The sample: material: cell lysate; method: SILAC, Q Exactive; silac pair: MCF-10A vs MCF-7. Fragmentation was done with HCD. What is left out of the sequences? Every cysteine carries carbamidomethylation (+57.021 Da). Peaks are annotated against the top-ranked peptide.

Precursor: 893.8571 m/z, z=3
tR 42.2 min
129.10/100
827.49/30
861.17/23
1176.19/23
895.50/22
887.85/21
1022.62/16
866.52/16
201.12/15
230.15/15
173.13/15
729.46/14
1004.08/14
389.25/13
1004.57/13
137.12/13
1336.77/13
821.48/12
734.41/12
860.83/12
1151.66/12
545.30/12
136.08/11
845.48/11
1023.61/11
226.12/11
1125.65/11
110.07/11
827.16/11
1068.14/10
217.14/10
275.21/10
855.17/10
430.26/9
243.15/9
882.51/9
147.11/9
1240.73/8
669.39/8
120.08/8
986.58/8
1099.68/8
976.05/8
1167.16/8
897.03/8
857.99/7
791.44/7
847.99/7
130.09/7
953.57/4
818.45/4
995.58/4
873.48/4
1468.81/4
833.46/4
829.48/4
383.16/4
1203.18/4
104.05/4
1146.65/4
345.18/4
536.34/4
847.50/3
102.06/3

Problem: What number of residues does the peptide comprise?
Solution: Its length is 25 residues.

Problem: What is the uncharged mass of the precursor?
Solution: 2678.549 Da, the result of (m/z minus 1.00728) times 3.

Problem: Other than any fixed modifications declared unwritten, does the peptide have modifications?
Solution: The answer is no.

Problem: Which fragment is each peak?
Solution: 129.10 = y1-H2O, 827.49 = y23+++ isotope, 861.17 = y24+++ isotope, 1176.19 = y22++, 887.85 = precursor-H2O+++, 1022.62 = y10, 866.52 = y8, 201.12 = b2, 230.15 = int. TK, 173.13 = a2, 729.46 = y7, 1004.08 = y19++, 389.25 = y3, 1004.57 = b19++, 1336.77 = y13, 734.41 = y14++, 860.83 = y24+++, 1151.66 = y11, 545.30 = b5, 1125.65 = y21++, 110.07 = Imm-H, 827.16 = y23+++, 1068.14 = y20++, 275.21 = y2, 430.26 = b4, 243.15 = int. NK, 147.11 = y1, 986.58 = b9, 1099.68 = b10, 976.05 = b18++, 1167.16 = y22-H2O++, 897.03 = y17++, 857.99 = b16++, 130.09 = y1-NH3, 953.57 = y18++, 995.58 = y19-NH3++, 829.48 = b15++, 1203.18 = b23++, 104.05 = Imm-M, 345.18 = int. KTD, 847.50 = y16++, 102.06 = Imm-E

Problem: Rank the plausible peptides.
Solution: VTKTDKTLVLLMGKEGVHGGLINKK
How sure: almost certain, 99%
Runners-up: none close